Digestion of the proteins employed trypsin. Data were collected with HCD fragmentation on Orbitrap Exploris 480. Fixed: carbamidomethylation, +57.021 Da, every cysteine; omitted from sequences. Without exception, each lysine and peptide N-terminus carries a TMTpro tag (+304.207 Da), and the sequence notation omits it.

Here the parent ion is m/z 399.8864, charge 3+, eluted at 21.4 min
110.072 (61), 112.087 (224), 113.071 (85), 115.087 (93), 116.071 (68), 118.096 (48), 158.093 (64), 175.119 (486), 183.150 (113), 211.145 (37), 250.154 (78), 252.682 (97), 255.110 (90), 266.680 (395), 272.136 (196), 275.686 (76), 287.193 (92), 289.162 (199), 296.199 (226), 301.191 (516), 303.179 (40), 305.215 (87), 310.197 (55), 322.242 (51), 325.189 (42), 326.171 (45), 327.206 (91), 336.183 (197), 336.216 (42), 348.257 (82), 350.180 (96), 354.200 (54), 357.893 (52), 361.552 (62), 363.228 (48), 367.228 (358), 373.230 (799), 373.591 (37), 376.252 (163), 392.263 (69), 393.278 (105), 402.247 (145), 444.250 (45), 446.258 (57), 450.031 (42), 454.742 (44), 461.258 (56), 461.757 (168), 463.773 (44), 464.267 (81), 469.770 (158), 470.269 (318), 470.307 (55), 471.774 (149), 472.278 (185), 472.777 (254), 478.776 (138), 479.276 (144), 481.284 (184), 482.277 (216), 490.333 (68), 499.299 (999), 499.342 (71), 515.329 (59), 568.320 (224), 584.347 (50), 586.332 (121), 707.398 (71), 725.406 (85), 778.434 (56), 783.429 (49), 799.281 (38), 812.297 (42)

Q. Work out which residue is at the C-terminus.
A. It is arginine (R).

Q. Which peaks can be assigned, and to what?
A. {"175.119": "y1 +R", "289.162": "y2 +N", "402.247": "y3 +I", "499.299": "y4 +P", "250.154": "y4++", "376.252": "b1 +A", "266.680": "b2++ +R", "350.180": "b3++ +S(+79.97)", "158.093": "y1-NH3", "272.136": "y2-NH3", "482.277": "y4-NH3", "568.320": "y5-H3PO4", "515.329": "b2-NH3", "301.191": "b3-H3PO4++", "348.257": "a1", "367.228": "prec-H3PO4+++", "183.150": "internal-PI-CO", "211.145": "internal-PI", "325.189": "internal-PIN", "112.087": "R-NH3 immonium", "305.215": "whole tag"}

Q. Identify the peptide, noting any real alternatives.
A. ARS(+79.97)PINR (99%)

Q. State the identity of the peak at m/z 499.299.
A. What appears at m/z 499.299 is y4, namely the last 4 residues (PINR), charge 1+.

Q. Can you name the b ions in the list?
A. b1, b2 and b3.

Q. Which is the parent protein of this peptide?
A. Denticleless protein homolog (DTL, Q9NZJ0), residues 476 to 482.